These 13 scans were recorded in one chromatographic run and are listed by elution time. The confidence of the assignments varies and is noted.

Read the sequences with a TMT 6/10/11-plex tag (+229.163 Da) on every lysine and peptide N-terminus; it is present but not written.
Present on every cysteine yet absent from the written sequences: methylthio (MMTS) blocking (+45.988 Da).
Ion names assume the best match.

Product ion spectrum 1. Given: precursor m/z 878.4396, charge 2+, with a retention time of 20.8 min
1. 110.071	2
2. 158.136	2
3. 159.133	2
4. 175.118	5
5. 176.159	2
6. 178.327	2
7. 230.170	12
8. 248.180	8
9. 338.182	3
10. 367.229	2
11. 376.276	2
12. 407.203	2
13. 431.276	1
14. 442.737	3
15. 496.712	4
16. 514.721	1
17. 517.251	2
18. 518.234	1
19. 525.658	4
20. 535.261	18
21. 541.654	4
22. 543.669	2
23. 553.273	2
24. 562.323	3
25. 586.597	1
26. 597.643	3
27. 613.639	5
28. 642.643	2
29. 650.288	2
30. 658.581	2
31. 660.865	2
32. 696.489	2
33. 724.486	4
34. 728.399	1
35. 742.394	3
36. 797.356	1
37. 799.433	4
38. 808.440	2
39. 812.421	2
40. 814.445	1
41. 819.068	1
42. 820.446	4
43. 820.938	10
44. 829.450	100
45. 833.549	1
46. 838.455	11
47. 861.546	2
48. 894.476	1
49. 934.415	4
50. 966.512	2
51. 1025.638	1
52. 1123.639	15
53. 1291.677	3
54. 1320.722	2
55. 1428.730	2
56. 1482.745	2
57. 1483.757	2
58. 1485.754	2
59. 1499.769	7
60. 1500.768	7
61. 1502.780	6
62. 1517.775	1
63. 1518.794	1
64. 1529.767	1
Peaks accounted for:
829.45: prec-H3PO4^2
535.26: y4-H3PO4
1123.64: b5
230.17: tag ion
175.12: y1
934.42: y7-H3PO4
724.49: b2
1291.68: y8-H3PO4
338.18: y2
742.39: b8-H3PO4^2
562.32: b5^2
367.23: b1
1320.72: b7-H3PO4
660.87: b7-H3PO4^2
696.49: a2
650.29: y5-H3PO4
110.07: immonium H
407.20: y3-H3PO4
861.55: b3
797.36: y6-H3PO4
833.55: a3
ID: HKHFDQS[+79.9663]YR
Assignment confidence: secure, 99%
Runners-up: none in contention

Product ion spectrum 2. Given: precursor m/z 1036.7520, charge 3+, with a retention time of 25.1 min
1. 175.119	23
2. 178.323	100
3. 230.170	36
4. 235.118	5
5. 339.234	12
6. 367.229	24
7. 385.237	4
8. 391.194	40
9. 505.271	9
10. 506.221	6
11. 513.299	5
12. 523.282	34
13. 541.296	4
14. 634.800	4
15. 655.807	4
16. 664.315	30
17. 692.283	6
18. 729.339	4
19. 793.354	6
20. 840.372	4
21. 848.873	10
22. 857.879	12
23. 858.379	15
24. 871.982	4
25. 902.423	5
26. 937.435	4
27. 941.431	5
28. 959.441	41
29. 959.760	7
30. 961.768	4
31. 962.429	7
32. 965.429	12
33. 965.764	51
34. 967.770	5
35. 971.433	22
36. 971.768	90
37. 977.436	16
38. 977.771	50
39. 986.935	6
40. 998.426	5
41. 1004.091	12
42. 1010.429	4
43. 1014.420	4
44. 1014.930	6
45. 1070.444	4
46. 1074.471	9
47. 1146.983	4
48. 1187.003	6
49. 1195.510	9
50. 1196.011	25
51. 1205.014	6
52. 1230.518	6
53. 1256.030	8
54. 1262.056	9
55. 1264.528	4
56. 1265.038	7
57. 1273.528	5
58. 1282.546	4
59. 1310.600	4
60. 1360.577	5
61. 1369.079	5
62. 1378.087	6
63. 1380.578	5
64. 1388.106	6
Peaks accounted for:
959.44: y9
391.19: y3
230.17: tag ion
523.28: b3-H3PO4
664.32: y12^2
1196.01: y21-H3PO4^2 13C
367.23: b1
175.12: y1
858.38: y15^2 13C
339.23: a1
1004.09: prec-H3PO4^3
857.88: y15^2
848.87: y15-H2O^2
1195.51: y21-H3PO4^2
1074.47: y10
506.22: y4
692.28: y6
793.35: y14^2
1014.93: y18-H3PO4^2 13C
941.43: y9-H2O
902.42: y8
1146.98: y20-H3PO4^2
655.81: y12-NH3^2
1310.60: y12-NH3
1014.42: y18-H3PO4^2
ID: HSS[+79.9663]PHQS[+79.9663]EDEEEPRDGPLGEDSER
Assignment confidence: probable, 85%
Runners-up: HS[+79.9663]SPHQS[+79.9663]EDEEEPRDGPLGEDSER, outside chance, 15%
The fragments leave the site open.

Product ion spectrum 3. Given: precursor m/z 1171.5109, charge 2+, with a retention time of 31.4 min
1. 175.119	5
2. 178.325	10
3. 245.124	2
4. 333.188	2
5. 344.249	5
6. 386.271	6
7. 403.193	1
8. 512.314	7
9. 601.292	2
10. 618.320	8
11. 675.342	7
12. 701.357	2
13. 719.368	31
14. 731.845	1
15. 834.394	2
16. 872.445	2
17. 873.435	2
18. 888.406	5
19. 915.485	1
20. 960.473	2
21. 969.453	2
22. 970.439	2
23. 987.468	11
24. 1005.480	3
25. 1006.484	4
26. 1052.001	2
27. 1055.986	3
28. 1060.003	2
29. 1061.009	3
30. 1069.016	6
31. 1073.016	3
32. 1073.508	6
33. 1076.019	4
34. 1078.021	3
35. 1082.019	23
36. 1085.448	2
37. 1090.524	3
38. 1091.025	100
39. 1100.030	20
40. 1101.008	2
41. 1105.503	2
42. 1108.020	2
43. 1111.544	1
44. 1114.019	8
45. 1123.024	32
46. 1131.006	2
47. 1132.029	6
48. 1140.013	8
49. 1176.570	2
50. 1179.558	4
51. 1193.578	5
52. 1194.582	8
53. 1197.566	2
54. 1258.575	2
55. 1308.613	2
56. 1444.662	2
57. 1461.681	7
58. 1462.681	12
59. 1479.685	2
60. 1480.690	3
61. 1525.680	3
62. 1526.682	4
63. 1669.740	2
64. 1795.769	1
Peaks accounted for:
719.37: y7
987.47: b8-H3PO4
618.32: y6
512.31: b3-H3PO4
386.27: b1
1193.58: y11-CH4SO
175.12: y1
1526.68: b12-H3PO4 13C
1525.68: b12-H3PO4
834.39: y8
333.19: y3
701.36: y7-H2O
872.45: b7-H3PO4
245.12: y2-NH3
1308.61: y12-CH4SO
601.29: y6-NH3
1085.45: b8
403.19: y4-NH3
ID: RGS[+79.9663]GSSEDM[+15.9949]YLDTPTSASR
Assignment confidence: favoured, 65%
Runners-up: RGSGSS[+79.9663]EDM[+15.9949]YLDTPTSASR, outside chance, 15%; RGSGS[+79.9663]SEDM[+15.9949]YLDTPTSASR, outside chance, 15%
The fragments leave the site open.

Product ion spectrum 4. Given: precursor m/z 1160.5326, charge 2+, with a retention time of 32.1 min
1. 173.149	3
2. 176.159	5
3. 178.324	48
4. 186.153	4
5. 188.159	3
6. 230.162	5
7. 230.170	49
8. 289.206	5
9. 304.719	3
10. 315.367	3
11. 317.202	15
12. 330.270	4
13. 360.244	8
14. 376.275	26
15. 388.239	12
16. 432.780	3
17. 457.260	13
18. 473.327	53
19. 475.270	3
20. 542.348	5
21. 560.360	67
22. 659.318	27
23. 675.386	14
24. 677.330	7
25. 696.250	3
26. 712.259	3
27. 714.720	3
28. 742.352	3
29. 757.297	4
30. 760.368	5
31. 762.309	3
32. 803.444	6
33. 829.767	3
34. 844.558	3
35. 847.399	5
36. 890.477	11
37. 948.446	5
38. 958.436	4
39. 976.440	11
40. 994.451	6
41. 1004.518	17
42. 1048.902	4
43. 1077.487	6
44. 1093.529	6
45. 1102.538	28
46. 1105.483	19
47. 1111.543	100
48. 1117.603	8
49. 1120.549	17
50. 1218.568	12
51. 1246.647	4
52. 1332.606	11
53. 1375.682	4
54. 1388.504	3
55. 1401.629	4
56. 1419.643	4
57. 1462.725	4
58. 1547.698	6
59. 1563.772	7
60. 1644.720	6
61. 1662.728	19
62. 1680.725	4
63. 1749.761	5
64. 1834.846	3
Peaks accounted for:
1111.54: prec-H3PO4^2
560.36: y3
473.33: y2
230.17: tag ion
659.32: b5-H3PO4
376.28: y1
1662.73: b14-H3PO4
1105.48: b9-H3PO4
1004.52: y7
317.20: b1
675.39: y4
457.26: b3-H2O
1218.57: b10-H3PO4
388.24: b2
976.44: b8-H3PO4
890.48: y6
1332.61: b11-H3PO4
1117.60: y8
360.24: a2
1563.77: y12
1547.70: b13-H3PO4
803.44: y5
1749.76: b15-H3PO4
760.37: b6-H3PO4
542.35: y3-H2O
289.21: a1
847.40: b7-H3PO4
1246.65: y9
757.30: b5
1375.68: y10
1462.73: y11
1419.64: b12-H3PO4
475.27: b3
1834.85: y15-H3PO4
ID: SASS[+79.9663]DTSEELNSQDSPK
Assignment confidence: favoured, 75%
Runners-up: SAS[+79.9663]SDTSEELNSQDSPK, outside chance, 20%
The fragments leave the site open.

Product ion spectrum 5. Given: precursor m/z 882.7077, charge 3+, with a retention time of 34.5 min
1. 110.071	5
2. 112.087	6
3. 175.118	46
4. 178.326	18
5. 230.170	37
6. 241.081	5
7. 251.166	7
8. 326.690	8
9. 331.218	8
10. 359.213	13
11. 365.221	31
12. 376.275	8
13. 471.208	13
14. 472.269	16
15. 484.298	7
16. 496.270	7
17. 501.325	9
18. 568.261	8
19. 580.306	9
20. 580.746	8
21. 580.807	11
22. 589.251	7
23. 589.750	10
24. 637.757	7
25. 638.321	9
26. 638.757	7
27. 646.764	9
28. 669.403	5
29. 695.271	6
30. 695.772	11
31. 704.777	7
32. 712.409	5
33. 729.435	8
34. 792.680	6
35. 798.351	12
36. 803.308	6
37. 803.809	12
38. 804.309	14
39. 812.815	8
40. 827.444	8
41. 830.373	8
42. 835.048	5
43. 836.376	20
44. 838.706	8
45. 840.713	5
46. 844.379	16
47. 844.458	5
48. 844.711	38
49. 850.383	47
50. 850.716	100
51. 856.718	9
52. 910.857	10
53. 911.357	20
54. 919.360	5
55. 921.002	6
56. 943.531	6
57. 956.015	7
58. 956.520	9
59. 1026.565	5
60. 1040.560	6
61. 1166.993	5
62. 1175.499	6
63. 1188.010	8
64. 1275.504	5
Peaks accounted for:
175.12: y1
230.17: tag ion
365.22: y6^2
472.27: y8^2
359.21: b1
580.81: y10^2 13C
501.33: y4
580.31: y10^2
326.69: b3^2
729.44: y6
331.22: y2
496.27: b2
251.17: y4^2
484.30: y4-NH3
637.76: b9-H3PO4^2
695.27: b10-H3PO4^2
112.09: immonium R-NH3
943.53: y8
803.31: b12-H3PO4^2
844.46: y7
110.07: immonium H
712.41: y6-NH3
ID: EHRCS[+79.9663]SSDDDTDVDVEGLRR
Assignment confidence: outside chance, 35%
Runners-up: EHRCSSS[+79.9663]DDDTDVDVEGLRR, outside chance, 35%; EHRCSS[+79.9663]SDDDTDVDVEGLRR, outside chance, 30%
The fragments leave the site open.

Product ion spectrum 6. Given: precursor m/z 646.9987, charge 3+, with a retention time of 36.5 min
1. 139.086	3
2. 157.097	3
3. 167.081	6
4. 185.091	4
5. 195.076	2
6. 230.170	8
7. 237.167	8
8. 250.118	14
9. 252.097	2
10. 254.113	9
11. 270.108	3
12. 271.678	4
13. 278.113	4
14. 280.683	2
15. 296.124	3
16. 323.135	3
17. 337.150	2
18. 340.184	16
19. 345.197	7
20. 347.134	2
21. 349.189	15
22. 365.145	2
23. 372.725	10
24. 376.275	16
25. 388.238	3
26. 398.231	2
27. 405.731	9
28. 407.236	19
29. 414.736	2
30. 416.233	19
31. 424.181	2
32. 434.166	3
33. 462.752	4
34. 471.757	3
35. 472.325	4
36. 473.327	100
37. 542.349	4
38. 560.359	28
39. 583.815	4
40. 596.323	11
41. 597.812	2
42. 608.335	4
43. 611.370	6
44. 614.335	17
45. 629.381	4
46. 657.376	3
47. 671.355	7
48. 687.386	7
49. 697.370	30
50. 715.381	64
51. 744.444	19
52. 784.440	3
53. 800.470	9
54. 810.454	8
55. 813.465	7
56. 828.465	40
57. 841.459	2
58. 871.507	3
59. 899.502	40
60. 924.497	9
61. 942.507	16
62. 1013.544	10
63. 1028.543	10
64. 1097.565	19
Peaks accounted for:
473.33: y2
715.38: b5
828.47: b6
899.50: b7
697.37: b5-H2O
560.36: y3
416.23: b2
407.24: y6-H3PO4^2
1097.57: b9-H3PO4
744.44: y5
614.34: b4
942.51: y7-H3PO4
376.28: y1
596.32: b4-H2O
372.73: y5^2
1013.54: y8-H3PO4
1028.54: b8
800.47: a6
237.17: y2^2
810.45: b6-H2O
230.17: tag ion
813.47: y6-H3PO4
345.20: b1
687.39: a5
167.08: internal-PS-H2O
542.35: y3-H2O
185.09: internal-PS
629.38: y4-H2O
271.68: y3-H2O^2
388.24: a2
471.76: y7-H3PO4^2
871.51: a7
157.10: internal-PS-CO
280.68: y3^2
ID: DAPTTLAES[+79.9663]PSSPK
Assignment confidence: secure, 99%
Runners-up: none in contention

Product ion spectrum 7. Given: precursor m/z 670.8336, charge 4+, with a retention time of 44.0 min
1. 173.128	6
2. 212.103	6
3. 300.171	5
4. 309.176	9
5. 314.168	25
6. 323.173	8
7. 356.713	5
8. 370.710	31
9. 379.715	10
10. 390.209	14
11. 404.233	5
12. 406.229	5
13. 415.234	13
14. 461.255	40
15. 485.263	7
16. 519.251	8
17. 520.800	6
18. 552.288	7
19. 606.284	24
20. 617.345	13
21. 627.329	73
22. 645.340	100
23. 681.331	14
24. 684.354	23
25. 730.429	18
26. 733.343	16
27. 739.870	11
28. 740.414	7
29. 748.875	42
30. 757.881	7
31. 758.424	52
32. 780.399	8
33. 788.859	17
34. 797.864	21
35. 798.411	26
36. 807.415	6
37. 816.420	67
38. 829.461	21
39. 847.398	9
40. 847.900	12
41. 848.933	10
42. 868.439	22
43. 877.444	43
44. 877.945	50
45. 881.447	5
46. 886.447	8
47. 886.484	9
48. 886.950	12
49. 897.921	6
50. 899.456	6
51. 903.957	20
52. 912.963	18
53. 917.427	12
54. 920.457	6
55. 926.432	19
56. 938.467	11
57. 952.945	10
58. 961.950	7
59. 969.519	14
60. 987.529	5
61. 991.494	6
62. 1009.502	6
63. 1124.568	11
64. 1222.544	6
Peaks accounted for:
645.34: b5
627.33: b5-H2O
816.42: y8
758.42: b6
877.95: y17-H3PO4^2 13C
877.44: y17-H3PO4^2
748.88: y14-H3PO4^2
461.26: b3
798.41: y8-H2O
606.28: y6
684.35: y13-H3PO4^2
797.86: y14^2
829.46: b7
926.43: y17^2
730.43: a6
912.96: y18-H3PO4^2
788.86: y14-H2O^2
733.34: y13^2
969.52: b9-H2O
390.21: y4
617.35: a5
847.90: y15^2 13C
917.43: y17-H2O^2
1124.57: y11-H3PO4
952.95: y18-H2O^2
848.93: y16-H3PO4^2
886.48: b8
847.40: y15^2
519.25: y5
961.95: y18^2
740.41: b6-H2O
899.46: y9-H3PO4
897.92: y16^2
1222.54: y11
987.53: b9
404.23: b2
ID: SSGPSLAGTVESRPQT[+79.9663]PLSEASGR
Assignment confidence: secure, 99%
Runners-up: none in contention

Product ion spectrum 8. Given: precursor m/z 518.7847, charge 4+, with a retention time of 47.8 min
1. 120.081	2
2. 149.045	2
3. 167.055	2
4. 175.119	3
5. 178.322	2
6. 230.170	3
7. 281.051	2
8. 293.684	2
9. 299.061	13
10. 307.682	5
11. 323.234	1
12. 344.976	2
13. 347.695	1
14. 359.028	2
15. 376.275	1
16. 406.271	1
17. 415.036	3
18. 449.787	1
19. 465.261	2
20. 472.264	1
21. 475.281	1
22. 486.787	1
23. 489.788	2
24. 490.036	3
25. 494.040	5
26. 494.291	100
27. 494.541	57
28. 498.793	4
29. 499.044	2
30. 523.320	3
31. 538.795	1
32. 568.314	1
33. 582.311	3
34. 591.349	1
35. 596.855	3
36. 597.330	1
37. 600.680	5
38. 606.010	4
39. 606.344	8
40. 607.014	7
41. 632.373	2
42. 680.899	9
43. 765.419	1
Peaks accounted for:
494.29: prec-H3PO4^4
494.54: prec-H3PO4^4 13C
680.90: y10-H3PO4^2
307.68: b3^2
596.86: y8-H3PO4^2
523.32: y7-H3PO4^2
582.31: b8^2
230.17: tag ion
175.12: y1
632.37: y9-H3PO4^2
120.08: immonium F
465.26: b6^2
538.80: b7^2
597.33: b3-NH3
765.42: b5-NH3
347.70: b4-NH3^2
449.79: y6-H3PO4^2
323.23: y3^2
472.26: internal-RPAF
406.27: y5-H3PO4^2
ID: NNRPAFFSPS[+79.9663]LKR
Assignment confidence: probable, 95%
Runners-up: none in contention

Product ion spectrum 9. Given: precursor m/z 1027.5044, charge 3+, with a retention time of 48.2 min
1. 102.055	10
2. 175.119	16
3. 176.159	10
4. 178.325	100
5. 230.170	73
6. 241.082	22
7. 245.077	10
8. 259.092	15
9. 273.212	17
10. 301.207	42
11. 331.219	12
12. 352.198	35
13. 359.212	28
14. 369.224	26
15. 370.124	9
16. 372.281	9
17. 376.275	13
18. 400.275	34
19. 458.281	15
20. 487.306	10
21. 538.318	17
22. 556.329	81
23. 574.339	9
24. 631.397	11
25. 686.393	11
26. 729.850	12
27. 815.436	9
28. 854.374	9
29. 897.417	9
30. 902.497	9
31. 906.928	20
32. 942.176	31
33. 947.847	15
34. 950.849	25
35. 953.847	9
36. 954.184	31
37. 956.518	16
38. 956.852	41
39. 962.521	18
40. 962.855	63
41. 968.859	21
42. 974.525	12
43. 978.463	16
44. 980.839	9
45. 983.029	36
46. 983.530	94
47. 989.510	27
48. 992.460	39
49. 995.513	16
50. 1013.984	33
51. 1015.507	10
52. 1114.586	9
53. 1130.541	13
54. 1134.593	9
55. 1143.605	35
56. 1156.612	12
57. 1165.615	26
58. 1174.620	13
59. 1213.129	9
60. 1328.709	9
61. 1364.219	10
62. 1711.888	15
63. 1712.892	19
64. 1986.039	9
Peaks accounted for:
556.33: b4-H3PO4
230.17: tag ion
301.21: b1
983.03: y20^2
352.20: y3-NH3
400.28: b2
369.22: y3
1712.89: y18 13C
273.21: a1
175.12: y1
1711.89: y18
487.31: b3
1328.71: y13
1114.59: y11
372.28: a2
ID: AVSS[+79.9663]PPTS[+79.9663]PRPGSAATISSSASNIVPPR
Assignment confidence: uncertain, 55%
Runners-up: AVSSPPT[+79.9663]S[+79.9663]PRPGSAATISSSASNIVPPR, outside chance, 35%
The fragments leave the site open.

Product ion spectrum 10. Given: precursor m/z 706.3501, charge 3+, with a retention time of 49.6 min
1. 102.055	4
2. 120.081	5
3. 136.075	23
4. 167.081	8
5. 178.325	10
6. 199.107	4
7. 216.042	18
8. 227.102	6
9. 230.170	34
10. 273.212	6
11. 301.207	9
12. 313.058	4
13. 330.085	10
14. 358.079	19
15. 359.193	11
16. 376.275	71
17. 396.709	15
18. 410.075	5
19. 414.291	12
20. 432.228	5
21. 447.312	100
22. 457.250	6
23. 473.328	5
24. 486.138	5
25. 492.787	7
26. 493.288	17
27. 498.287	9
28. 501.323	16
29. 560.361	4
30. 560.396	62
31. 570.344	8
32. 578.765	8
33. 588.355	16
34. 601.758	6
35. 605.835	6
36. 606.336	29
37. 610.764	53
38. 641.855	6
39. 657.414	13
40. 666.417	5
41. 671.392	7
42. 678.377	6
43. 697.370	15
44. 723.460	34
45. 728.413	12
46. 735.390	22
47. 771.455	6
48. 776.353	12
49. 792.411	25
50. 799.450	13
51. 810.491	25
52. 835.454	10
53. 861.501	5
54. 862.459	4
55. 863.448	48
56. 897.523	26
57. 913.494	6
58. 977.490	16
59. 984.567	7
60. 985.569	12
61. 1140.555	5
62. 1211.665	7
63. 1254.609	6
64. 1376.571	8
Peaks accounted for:
447.31: y2
376.28: y1
560.40: y3
863.45: b7
723.46: y4
230.17: tag ion
897.52: y6
810.49: y5
792.41: b6
136.08: immonium Y
735.39: b5
358.08: internal-NY[+79.9663]
216.04: immonium Y(ph)
588.36: b4
977.49: b8
501.32: b3
799.45: b7-CH4SO
728.41: b6-CH4SO
414.29: b2
835.45: a7
330.09: internal-NY[+79.9663]-CO
301.21: b1
570.34: b4-H2O
1376.57: b11-H2O
671.39: b5-CH4SO
913.49: b8-CH4SO
273.21: a1
1140.56: y7
486.14: internal-GANY[+79.9663]
473.33: a3
560.36: a4
ID: ALSSM[+15.9949]GANY[+79.9663]SSYLAK
Assignment confidence: secure, 99%
Runners-up: none in contention

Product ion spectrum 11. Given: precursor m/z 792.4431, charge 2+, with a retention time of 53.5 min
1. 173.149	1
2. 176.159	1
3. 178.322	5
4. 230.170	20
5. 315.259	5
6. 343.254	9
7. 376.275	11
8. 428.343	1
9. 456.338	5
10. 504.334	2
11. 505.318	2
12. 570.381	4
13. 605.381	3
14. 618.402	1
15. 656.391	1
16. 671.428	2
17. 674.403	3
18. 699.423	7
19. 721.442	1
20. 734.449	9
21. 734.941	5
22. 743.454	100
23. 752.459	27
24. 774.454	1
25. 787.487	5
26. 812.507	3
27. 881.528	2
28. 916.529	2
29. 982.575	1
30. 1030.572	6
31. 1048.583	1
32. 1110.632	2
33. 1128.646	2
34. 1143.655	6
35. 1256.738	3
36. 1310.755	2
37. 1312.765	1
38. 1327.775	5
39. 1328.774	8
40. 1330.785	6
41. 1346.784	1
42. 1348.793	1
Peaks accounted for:
743.45: prec-H3PO4^2
230.17: tag ion
376.28: y1
343.25: b1
699.42: b4
1030.57: y7-H3PO4
1143.66: y8-H3PO4
456.34: b2
315.26: a1
787.49: y5-H3PO4
570.38: b3
674.40: y4-H3PO4
812.51: b5
605.38: y3
881.53: b6-H3PO4
916.53: y6-H3PO4
504.33: y2
671.43: a4
1110.63: b8-H3PO4
428.34: a2
982.58: b7-H3PO4
ID: LINELS[+79.9663]TQK
Assignment confidence: secure, 98%
Runners-up: none in contention

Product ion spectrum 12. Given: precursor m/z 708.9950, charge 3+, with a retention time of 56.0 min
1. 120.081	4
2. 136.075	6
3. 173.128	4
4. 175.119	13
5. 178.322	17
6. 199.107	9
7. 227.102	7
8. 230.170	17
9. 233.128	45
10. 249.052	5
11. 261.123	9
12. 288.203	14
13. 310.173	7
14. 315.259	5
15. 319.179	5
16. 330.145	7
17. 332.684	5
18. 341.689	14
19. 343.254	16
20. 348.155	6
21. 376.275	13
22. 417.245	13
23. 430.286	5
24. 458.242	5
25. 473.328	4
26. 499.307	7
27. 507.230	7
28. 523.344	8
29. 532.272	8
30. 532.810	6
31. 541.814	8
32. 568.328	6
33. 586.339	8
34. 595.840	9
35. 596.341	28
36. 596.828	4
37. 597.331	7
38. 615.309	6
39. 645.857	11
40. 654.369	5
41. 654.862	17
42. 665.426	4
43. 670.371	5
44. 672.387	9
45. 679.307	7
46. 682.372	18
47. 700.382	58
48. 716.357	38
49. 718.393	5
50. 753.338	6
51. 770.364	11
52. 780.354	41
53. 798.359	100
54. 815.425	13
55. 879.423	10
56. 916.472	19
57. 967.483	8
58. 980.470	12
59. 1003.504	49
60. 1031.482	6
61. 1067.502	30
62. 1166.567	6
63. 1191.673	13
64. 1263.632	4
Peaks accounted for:
798.36: b5
700.38: b5-H3PO4
1003.50: y9-CH4SO
233.13: internal-PY-CO
780.35: y6
716.36: y6-CH4SO
1067.50: y9
916.47: y8-CH4SO
230.17: tag ion
343.25: b1
288.20: y2
417.25: y3
815.43: y7-CH4SO
175.12: y1
980.47: y8
770.36: a5
879.42: y7
261.12: internal-PY
586.34: b4-H3PO4
532.27: y4
679.31: y5
330.15: internal-PYS-H2O
499.31: b3-H3PO4
615.31: y5-CH4SO
1166.57: y10-CH4SO
136.08: immonium Y
348.16: internal-PYS
430.29: b2
315.26: a1
ID: ISS[+79.9663]SNPYSTVTM[+15.9949]DELR
Assignment confidence: uncertain, 60%
Runners-up: ISSS[+79.9663]NPYSTVTM[+15.9949]DELR, outside chance, 30%
The fragments leave the site open.

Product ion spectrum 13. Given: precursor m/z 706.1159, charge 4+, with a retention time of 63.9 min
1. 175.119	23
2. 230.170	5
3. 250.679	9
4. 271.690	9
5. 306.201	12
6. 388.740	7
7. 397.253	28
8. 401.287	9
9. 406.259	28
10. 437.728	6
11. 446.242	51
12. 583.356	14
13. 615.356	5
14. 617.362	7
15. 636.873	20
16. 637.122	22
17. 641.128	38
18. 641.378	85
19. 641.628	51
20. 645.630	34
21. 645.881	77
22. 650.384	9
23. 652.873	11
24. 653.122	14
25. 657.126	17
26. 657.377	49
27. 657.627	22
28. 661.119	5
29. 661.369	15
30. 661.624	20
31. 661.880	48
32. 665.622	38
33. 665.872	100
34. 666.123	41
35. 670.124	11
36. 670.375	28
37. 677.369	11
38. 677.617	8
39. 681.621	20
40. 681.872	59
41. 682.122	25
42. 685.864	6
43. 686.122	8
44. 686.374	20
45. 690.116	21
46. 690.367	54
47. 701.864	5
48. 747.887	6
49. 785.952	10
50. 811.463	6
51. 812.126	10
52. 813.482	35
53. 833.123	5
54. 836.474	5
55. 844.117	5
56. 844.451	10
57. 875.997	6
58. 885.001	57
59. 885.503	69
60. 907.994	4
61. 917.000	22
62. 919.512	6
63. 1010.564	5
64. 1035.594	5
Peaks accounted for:
885.50: y15-CH4SO^2 13C
681.87: prec-H3PO4^4 13C
885.00: y15-CH4SO^2
690.37: prec-CH4SO^4 13C
446.24: b5-H3PO4^2
813.48: y7
682.12: prec-H3PO4^4 13C2
175.12: y1
917.00: y15^2
690.12: prec-CH4SO^4
681.62: prec-H3PO4^4
583.36: y10-CH4SO^2
306.20: b3-H3PO4^2
401.29: y3
271.69: b2^2
617.36: y5
747.89: b10-H3PO4^2
615.36: y10^2
701.86: prec-NH3^4
230.17: tag ion
907.99: y15-H2O^2
ID: RRS[+79.9663]LS[+79.9663]PTYIELM[+15.9949]RPVSELIR
Assignment confidence: favoured, 80%
Runners-up: another sequence or form, outside chance, 20%

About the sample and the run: Origin (species): Mus musculus. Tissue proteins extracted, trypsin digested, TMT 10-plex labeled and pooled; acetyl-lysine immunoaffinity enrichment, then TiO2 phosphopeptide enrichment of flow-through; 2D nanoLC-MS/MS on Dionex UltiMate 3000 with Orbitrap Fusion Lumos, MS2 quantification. Conditions of this sample: strain: C57BL/6J; material: quadriceps muscle; extract: TiO2 phosphopeptide enrichment (acetyl-lysine flow-through); sex: female; mixed groups: young, aged, aged + Corylin, pooled reference. Cleavage enzyme: trypsin. MS instrument: Orbitrap Fusion Lumos.